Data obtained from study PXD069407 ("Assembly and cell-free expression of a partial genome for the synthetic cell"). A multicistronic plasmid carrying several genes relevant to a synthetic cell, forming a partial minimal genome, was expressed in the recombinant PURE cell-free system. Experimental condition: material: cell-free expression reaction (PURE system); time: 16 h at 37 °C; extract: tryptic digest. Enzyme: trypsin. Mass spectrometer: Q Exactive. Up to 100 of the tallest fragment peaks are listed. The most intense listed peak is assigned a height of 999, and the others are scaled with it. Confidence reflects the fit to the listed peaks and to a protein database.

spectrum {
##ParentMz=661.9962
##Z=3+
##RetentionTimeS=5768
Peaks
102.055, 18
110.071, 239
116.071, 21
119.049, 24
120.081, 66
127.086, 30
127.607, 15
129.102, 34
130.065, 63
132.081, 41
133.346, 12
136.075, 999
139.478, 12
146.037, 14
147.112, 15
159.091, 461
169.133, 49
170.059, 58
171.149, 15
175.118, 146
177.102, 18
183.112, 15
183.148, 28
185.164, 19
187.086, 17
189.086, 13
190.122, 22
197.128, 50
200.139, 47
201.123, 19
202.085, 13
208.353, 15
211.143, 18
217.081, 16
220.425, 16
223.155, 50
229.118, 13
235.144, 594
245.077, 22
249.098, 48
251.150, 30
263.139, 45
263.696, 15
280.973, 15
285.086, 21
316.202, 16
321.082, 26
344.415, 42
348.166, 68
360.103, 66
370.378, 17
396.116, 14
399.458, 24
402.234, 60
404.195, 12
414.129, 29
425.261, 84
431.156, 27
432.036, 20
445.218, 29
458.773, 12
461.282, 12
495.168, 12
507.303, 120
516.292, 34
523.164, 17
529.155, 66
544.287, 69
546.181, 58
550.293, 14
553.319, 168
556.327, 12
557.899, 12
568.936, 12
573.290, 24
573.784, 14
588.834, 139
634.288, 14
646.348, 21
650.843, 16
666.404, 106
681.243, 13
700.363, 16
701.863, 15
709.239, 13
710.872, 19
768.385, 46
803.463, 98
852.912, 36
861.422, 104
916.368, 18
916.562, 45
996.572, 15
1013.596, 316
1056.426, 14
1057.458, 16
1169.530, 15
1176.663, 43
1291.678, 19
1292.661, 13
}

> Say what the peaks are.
{"102.055": "Imm-E", "110.071": "Imm-H", "136.075": "Imm-Y", "159.091": "Imm-W", "175.118": "y1", "183.148": "PL-28 internal", "211.143": "PL internal", "217.081": "DE-28 internal", "223.155": "LH-28 internal", "235.144": "a2", "245.077": "DE internal", "251.150": "LH internal", "263.139": "b2", "360.103": "DED internal", "402.234": "y6^2", "425.261": "y3", "431.156": "WDE internal", "458.773": "y7^2", "507.303": "y8^2", "523.164": "DEDY internal", "546.181": "WDED internal", "553.319": "y4", "588.834": "y9^2", "646.348": "y10^2", "666.404": "y5", "701.863": "y11-18^2", "710.872": "y11^2", "768.385": "y12^2", "803.463": "y6", "852.912": "y13-17^2", "861.422": "y13^2", "996.572": "y8-17", "1013.596": "y8", "1176.663": "y9", "1291.678": "y10"}

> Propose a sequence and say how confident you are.
YVWDEDYPLHIQHIR (confidence 99%)